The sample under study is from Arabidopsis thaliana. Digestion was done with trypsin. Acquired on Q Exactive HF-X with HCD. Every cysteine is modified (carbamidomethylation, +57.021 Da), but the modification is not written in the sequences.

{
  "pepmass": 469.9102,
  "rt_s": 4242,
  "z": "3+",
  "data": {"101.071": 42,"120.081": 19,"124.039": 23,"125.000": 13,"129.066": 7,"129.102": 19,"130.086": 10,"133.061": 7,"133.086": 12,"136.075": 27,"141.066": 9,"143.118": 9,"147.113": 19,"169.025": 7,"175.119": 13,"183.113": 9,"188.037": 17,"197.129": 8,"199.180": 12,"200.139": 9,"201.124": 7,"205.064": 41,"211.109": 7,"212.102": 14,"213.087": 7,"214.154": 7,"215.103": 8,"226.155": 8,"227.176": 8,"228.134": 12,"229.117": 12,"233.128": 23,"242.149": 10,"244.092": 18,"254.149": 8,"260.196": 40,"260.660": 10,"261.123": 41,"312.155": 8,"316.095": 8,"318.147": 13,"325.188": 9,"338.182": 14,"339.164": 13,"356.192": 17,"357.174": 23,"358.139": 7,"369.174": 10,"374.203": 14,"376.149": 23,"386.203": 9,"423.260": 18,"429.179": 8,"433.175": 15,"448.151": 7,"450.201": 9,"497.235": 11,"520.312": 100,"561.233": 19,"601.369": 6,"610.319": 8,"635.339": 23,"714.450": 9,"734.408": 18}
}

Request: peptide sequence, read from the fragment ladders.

For precursor m/z 469.9102 and charge 3+: neutral mass 1406.709 Da.

The y series goes from the C-terminus, and its starting value is water plus a proton (19.018):
y1 147.113: +128.095 = K
y2 260.196: +113.083 = L/I
y3 423.260: +163.064 = Y
y4 520.312: +97.052 = P
y5 635.339: +115.027 = D
y6 734.408: +99.069 = V
Gap from the last y ion to MH+: 673.31 = residues left unassigned

b series, N-terminal residue first, counted from a proton (1.007):
b2 205.064: +204.057 = a gap, perhaps G + M(+15.99)
b3 318.147: +113.083 = L/I
b4 433.175: +115.028 = D
b5 561.233: +128.058 = Q

Across the two ladders, b 561.233 to the complement of y 734.408: 113.08 = L/I

From these steps alone: [gap 204.057]LDQLVDPYLK. L = Leu or Ile.

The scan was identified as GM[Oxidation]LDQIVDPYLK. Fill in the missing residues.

204.057: GM[Oxidation], 204.057 by calculation
The whole peptide comes to 1406.712 Da, against 1406.709 measured.

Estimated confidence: 0.99
Fragment annotation: 520.312 = y4 | 101.071 = imm Q | 205.064 = b2 | 260.196 = y2 | 136.075 = imm Y | 376.149 = internal-DPY | 357.174 = internal-LDQ | 635.339 = y5 | 561.233 = b5 | 147.113 = y1 | 129.102 = y1-H2O | 423.260 = y3 | 734.408 = y6 | 433.175 = b4 | 318.147 = b3 | 497.235 = b5-CH4SO | 369.174 = b4-CH4SO | 130.086 = y1-NH3 | 260.660 = y4^2 | 141.066 = b2-CH4SO | 312.155 = internal-VDP | 254.149 = b3-CH4SO | 610.319 = b6-CH4SO